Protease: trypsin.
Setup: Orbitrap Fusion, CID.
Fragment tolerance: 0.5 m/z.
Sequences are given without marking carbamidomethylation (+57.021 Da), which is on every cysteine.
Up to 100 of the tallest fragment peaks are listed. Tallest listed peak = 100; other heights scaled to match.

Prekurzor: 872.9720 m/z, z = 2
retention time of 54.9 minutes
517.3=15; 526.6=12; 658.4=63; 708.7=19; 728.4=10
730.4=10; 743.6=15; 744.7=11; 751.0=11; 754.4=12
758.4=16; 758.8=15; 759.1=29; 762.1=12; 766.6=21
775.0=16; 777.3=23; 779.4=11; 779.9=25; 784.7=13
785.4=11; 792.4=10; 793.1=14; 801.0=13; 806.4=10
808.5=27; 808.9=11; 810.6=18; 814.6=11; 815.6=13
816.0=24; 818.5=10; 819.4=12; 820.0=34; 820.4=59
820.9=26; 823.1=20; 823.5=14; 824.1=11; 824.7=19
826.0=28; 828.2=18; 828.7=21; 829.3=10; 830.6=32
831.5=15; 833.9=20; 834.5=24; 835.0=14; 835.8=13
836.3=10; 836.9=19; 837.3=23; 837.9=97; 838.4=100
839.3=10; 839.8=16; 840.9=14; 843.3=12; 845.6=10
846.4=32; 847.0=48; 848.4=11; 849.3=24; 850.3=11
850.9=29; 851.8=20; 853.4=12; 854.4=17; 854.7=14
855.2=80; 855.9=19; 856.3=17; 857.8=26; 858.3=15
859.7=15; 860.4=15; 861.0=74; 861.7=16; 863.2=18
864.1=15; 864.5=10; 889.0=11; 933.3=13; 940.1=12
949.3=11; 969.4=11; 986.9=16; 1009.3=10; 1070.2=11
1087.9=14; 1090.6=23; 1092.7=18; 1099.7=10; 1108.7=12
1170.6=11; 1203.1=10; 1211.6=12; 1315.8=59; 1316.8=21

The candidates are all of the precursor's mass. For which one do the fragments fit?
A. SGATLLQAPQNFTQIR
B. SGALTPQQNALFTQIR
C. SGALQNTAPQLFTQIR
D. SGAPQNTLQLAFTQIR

B, i.e. SGALTPQQNALFTQIR. In terms of matched b and y ions, the counts are 7 for A, 9 for B, 7 for C and 4 for D.

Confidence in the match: 0.98
Fragment matches: 517.3 = y4, 777.3 = y6, 848.4 = y7, 1090.6 = y9, 1315.8 = y11, 658.4 = y11²⁺, 1211.6 = b12-NH3, 1316.8 = y11 iso1